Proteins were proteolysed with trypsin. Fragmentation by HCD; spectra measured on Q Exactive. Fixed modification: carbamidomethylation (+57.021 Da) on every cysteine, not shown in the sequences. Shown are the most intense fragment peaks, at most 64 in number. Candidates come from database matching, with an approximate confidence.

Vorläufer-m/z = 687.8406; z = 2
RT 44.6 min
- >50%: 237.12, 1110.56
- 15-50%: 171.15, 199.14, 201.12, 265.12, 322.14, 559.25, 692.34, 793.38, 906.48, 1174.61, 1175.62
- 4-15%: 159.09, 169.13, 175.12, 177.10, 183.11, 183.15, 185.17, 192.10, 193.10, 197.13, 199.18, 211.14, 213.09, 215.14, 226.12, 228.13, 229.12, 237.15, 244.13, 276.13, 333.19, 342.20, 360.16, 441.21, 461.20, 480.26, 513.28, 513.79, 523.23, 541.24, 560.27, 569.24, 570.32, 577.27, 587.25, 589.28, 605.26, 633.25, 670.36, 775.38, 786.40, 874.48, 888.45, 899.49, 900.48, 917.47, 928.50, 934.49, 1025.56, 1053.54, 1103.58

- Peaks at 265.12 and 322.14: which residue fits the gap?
  The match is glycine (G): gap 57.02, residue mass 57.02.

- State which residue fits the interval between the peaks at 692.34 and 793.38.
  The gap is 101.04, which matches threonine (T), residue mass 101.05.

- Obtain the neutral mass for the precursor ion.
  1373.667 Da, where the mass equals 2 times (m/z − 1.00728).

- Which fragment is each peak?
  159.09 imm W, 197.13 LT-H2O internal, 213.09 PD internal, 215.14 LT internal, 237.12 a2, 265.12 b2, 322.14 b3, 333.19 y2, 360.16 PDF internal, 480.26 y3, 692.34 y5, 775.38 y6-H2O, 793.38 y6, 906.48 y7, 1053.54 y8, 1110.56 y9

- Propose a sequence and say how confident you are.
  TYGFLTPDFWK (secure)